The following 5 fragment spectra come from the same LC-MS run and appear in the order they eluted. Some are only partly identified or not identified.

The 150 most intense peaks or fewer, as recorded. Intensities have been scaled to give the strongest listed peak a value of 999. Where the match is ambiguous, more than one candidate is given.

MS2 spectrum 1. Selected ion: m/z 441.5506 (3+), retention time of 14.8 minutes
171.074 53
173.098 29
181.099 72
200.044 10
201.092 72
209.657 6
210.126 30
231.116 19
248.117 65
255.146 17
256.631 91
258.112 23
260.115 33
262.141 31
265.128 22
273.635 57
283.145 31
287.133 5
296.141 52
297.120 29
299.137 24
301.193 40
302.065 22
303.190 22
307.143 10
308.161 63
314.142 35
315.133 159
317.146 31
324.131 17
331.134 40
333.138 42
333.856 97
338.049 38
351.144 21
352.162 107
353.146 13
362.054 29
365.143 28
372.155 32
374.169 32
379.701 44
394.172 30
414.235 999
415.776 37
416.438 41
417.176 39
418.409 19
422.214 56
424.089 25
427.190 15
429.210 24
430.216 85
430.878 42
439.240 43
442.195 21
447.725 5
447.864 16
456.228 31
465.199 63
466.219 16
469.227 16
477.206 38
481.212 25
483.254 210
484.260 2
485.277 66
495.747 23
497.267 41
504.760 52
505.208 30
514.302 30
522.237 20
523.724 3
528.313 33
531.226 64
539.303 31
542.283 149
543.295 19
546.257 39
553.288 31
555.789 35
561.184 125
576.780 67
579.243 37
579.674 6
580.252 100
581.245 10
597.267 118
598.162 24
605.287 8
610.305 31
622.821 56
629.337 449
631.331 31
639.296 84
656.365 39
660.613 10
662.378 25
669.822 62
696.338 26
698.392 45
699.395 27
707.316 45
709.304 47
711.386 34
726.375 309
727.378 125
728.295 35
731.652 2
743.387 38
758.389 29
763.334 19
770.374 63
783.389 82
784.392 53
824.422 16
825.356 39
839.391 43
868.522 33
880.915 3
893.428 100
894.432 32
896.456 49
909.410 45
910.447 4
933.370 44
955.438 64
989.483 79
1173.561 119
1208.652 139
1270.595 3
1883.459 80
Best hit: GP[+15.9949]SGPQGPSGAP[+15.9949]GPK
How sure: 70%
Other contenders: n/a
Fragment matches:
y4+: 414.235
y7+: 629.337
y8+: 726.375
b4+: 315.133
y6+: 542.283
y8+ isotope: 727.378
b7+: 597.267
y9+: 783.389
y13++: 576.780
y5+: 485.277
b2+: 171.074
y9+ isotope: 784.392
y11++: 504.760
b11+: 909.410
y3+: 301.193
b7-H2O+: 579.243
y10++: 456.228
b5-H2O+: 394.172
b4-H2O+: 297.120
internal GPSG: 299.137
b3+: 258.112
y11-H2O++: 495.747
b6-H2O+: 522.237
b9-H2O+: 763.334
y10-NH3++: 447.725
a4+: 287.133

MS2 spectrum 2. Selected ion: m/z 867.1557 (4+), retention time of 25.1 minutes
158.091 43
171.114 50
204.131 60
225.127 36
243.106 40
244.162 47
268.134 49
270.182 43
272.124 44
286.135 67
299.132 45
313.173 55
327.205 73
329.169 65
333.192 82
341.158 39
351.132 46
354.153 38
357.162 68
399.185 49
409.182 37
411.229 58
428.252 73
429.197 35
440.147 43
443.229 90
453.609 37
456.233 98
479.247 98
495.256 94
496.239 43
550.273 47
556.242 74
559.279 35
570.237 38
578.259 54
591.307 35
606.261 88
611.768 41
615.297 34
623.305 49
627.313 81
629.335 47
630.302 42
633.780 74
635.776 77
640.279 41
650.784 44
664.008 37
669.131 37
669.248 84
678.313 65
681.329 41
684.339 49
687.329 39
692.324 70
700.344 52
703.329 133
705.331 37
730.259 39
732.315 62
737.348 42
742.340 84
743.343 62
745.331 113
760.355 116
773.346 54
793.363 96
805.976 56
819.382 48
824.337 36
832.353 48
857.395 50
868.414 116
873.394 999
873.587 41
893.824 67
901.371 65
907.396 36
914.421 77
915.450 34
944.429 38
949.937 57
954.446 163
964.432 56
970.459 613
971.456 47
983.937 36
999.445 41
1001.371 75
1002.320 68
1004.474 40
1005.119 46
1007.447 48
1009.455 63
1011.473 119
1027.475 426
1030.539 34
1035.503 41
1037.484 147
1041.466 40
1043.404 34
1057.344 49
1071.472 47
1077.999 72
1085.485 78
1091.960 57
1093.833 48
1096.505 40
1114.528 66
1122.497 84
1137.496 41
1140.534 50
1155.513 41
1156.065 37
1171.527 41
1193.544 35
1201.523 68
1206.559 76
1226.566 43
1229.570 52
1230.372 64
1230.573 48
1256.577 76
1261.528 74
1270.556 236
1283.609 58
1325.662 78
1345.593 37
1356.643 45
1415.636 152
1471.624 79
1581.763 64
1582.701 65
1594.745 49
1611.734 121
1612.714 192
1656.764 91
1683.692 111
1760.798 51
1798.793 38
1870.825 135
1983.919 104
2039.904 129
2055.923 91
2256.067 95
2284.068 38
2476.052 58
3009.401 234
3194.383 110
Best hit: GLVGEP[+15.9949]GP[+15.9949]AGSKGETGNKGEP[+15.9949]GSAGAQGPP[+15.9949]GPSGEEGK
How sure: 40%
Other contenders: n/a
Fragment matches:
y9+: 873.394
y10+: 970.459
y11+: 1027.475
b11+: 954.446
y7+: 703.329
y22+: 2039.904
y18+: 1611.734
y22-H2O++: 1011.473
y8+: 760.355
y6+: 606.261
y8-H2O+: 742.340
y27++: 1256.577
y14-NH3++: 633.780
b4+: 327.205
y11-H2O+: 1009.455
y8-H2O+ isotope: 743.343
y2+: 204.131
y14+: 1283.609
y12++: 578.259
b2+: 171.114
y10+ isotope: 971.456
y13+: 1226.566
b3+: 270.182
y12+: 1155.513
b22-NH3++: 1004.474
b26++: 1156.065
b16-NH3++: 705.331

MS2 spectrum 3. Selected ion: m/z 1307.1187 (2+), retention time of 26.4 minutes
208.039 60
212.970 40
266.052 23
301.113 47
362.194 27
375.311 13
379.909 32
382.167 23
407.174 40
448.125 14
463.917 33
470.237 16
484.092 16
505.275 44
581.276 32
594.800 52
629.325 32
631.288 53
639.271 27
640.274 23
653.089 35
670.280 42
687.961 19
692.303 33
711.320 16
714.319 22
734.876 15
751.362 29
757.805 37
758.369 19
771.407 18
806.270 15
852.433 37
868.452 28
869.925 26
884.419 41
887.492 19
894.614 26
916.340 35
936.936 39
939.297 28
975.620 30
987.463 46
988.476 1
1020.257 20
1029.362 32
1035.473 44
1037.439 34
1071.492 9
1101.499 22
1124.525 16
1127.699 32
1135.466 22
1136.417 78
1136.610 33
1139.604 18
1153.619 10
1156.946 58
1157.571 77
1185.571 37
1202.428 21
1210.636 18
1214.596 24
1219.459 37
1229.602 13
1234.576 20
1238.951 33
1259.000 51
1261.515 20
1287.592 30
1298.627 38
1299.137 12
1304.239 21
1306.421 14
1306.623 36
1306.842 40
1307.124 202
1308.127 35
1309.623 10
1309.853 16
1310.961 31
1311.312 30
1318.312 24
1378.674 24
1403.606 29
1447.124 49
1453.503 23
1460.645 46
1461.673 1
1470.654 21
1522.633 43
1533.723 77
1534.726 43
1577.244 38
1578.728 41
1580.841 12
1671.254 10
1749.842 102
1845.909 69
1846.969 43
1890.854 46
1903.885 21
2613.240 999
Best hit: GEGGPP[+15.9949]GAAGPP[+15.9949]GGSGPAGPP[+15.9949]GP[+15.9949]QGVKGER
How sure: 20%
Other contenders: GEGGPP[+15.9949]GAAGPP[+15.9949]GGSGPAGP[+15.9949]P[+15.9949]GPQGVKGER (15%)
Fragment matches, taking the likeliest candidate:
y19+: 1749.842
b4+: 301.113
b19+: 1460.645
prec-NH3++: 1298.627
y27++: 1185.571
b9-H2O+: 692.303
b18+: 1403.606
y8-H2O+: 868.452
b8+: 639.271
b8+ isotope: 640.274
y21+: 1903.885
y12+: 1210.636
prec-NH3++ isotope: 1299.137

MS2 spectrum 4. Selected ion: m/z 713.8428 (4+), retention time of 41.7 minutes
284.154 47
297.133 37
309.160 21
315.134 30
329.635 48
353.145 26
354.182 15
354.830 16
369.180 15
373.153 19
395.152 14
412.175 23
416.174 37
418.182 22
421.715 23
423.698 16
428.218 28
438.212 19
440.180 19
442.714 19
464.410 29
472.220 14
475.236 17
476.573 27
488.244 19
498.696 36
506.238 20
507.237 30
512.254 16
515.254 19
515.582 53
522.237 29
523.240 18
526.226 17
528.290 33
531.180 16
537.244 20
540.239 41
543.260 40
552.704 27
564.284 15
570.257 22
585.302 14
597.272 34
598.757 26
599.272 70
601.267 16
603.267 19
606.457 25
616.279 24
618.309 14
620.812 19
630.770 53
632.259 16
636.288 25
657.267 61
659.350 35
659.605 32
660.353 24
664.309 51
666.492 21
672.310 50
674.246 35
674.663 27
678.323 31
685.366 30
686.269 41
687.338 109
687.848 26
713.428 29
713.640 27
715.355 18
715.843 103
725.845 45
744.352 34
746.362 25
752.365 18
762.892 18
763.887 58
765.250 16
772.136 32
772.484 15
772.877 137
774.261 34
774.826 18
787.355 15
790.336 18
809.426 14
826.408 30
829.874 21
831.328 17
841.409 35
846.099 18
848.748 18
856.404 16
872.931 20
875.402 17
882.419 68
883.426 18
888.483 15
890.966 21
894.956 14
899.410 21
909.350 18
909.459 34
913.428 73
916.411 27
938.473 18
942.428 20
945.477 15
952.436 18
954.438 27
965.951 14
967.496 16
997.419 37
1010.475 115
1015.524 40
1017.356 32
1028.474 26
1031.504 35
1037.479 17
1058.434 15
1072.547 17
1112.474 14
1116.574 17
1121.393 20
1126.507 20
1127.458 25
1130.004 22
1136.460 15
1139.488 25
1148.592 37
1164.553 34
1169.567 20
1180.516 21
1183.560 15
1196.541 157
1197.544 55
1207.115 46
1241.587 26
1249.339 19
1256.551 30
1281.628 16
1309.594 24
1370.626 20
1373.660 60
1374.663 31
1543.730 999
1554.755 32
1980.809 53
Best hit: GEQGPAGPP[+15.9949]GFQGLP[+15.9949]GP[+15.9949]SGTAGEVGKP[+15.9949]GER
How sure: 35%
Other contenders: n/a
Fragment matches:
y16+: 1543.730
b13+: 1196.541
y14++: 687.338
y15++: 715.843
y14+: 1373.660
b13+ isotope: 1197.544
b6+: 540.239
y10+: 1015.524
internal PP[+15.9949]GFQ: 543.260
y6+: 659.350
b7+: 597.272
y14+ isotope: 1374.663
y14-H2O++: 678.323
b3+: 315.134
b6-H2O+: 522.237
internal KP[+15.9949]GE: 428.218
y6+ isotope: 660.353
b14+: 1309.594
y16+++: 515.254
b9-NH3+: 790.336
b6-H2O+ isotope: 523.240
y11+: 1116.574
a14+: 1281.628
y25-H2O++: 1183.560
y5-NH3+: 585.302

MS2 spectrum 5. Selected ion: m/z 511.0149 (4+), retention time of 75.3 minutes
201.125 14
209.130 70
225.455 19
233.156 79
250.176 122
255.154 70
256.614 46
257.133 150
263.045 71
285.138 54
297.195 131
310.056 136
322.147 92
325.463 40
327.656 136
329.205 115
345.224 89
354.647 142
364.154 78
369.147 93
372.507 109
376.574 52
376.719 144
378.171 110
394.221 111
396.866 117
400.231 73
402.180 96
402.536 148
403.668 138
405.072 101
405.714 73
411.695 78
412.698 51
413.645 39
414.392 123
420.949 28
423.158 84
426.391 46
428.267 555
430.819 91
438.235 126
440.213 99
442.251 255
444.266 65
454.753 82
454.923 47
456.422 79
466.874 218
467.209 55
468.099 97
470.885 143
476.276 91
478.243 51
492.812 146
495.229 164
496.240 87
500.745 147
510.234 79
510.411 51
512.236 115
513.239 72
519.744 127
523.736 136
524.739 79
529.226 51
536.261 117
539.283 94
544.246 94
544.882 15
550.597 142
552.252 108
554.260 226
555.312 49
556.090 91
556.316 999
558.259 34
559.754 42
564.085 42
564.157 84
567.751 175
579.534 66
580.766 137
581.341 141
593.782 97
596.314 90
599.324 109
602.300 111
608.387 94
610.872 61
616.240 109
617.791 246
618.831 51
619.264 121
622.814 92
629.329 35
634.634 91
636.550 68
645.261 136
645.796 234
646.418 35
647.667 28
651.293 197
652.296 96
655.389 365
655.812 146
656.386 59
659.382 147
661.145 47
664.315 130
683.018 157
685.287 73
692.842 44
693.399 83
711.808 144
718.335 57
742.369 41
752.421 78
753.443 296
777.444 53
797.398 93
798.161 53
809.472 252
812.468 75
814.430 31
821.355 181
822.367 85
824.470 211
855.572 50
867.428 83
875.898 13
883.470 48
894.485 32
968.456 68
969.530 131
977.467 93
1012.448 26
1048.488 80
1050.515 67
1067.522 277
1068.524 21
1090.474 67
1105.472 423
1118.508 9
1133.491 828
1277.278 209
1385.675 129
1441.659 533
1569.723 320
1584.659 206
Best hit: HGNRGEP[+15.9949]GPAGSVGPVGAVGPR
How sure: 40%
Other contenders: n/a
Fragment matches:
y6+: 556.316
b12+: 1133.491
y4+: 428.267
y7+: 655.389
y9+: 809.472
b6+: 651.293
b8+: 821.355
b10++: 495.229
y8++: 376.719
b11++: 523.736
b6+ isotope: 652.296
b8-H2O++: 402.180
y6-NH3+: 539.283
b12-H2O++: 558.259

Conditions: Origin (species): Rattus norvegicus. About 5 mg decellularized diaphragm tissue was homogenized and lyophilized, then digested by filter-aided sample preparation (FASP). Nano-LC (UltiMate 3000) coupled to an ESI-QTOF Impact II mass spectrometer. Protein cleavage by trypsin. Acquisition was done on impact II.